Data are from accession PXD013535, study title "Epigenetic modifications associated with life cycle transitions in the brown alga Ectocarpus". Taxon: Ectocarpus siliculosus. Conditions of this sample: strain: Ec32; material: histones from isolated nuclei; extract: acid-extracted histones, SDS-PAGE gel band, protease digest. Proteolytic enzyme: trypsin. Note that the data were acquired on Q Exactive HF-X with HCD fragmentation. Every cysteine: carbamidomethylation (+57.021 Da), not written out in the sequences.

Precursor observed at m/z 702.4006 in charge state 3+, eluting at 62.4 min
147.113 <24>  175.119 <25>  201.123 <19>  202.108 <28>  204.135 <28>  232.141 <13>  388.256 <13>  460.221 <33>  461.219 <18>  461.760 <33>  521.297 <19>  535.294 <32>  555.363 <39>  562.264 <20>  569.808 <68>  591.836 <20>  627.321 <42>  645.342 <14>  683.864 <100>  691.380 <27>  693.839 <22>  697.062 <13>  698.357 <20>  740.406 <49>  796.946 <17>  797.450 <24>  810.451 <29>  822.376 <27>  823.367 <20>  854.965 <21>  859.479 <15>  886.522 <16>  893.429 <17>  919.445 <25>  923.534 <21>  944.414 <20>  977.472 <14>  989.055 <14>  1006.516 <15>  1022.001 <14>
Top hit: KGATLGLSHGFLLGHLDALGK [0.90]
Modifications: none
Chemical formula: C96H157N27O26
Mass error: +0.3 ppm
Bonds covered: 8 of 20
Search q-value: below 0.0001
From protein: Acetohydroxy-acid reductoisomerase (Esi_0021_0135, D7FQZ4)
Position in protein: 198-218
Taxon: Ectocarpus siliculosus
Precursor neutral mass: 2104.180 Da
Order taken from the database: G2-G10, G14-D17, A18-L19
Ions assigned: y1 (147.113) | y2 (204.135) | y4 (388.256) | b10(2+) (461.760) | b11(2+) (535.294) | b12(2+) (591.836) | y8 (810.451) | b17(2+) (859.479) | y9 (923.534) | y20(2+) (989.055)